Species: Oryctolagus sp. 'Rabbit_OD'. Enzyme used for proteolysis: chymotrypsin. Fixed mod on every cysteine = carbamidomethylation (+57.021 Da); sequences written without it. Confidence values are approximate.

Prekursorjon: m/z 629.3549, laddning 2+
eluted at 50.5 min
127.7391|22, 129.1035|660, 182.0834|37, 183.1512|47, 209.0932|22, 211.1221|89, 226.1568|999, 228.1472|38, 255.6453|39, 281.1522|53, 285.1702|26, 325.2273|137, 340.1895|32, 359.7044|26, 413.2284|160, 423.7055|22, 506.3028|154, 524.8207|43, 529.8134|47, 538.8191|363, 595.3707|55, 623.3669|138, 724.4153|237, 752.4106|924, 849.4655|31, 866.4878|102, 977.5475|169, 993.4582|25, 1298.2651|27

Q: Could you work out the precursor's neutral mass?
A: Using (m/z − 1.00728) × 2, the mass is 1256.695 Da.

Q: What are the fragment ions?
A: y1 = 182.0834, b2-NH3 = 211.1221, PK internal = 226.1568, b2 = 228.1472, b5 2+ = 255.6453, y2 = 281.1522, b3 = 285.1702, PKV internal = 325.2273, PLE internal = 340.1895, b4 = 413.2284, y4 = 506.3028, b10-H2O 2+ = 529.8134, b10 2+ = 538.8191, a6 = 595.3707, b6 = 623.3669, a7 = 724.4153, b7 = 752.4106, b8 = 849.4655

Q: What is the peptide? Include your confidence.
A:
1) ARGQPLEPKVY (99%)

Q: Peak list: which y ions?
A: y1, y2 and y4.